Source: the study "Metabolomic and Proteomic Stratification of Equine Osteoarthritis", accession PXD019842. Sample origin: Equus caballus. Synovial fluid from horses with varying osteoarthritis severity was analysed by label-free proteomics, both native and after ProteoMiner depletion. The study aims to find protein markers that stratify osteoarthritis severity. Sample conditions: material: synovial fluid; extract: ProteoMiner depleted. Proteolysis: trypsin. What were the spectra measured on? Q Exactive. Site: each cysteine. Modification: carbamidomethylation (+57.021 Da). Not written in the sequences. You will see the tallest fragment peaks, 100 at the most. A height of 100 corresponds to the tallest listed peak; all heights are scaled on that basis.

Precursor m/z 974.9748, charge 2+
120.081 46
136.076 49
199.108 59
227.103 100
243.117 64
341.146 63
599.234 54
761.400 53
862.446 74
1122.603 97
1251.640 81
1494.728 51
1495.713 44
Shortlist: {"IDPENEEFLTALCELR": 0.90}
Formula: C84H133N21O30S
Monoisotopic mass: 1947.9248 Da
Precursor error: +5.3 ppm
Intensity explained: 81%
Precursor neutral mass: 1947.935 Da
Order not shown by the fragments: I1-E4, N5-E6, F8-L9, A11-R16
Assignments:
- 120.08: imm F
- 199.11: internal PE-CO
- 227.10: internal PE
- 341.15: internal PEN
- 599.23: internal PENEE
- 761.40: y6
- 862.45: y7
- 1122.60: y9
- 1251.64: y10
- 1494.73: y12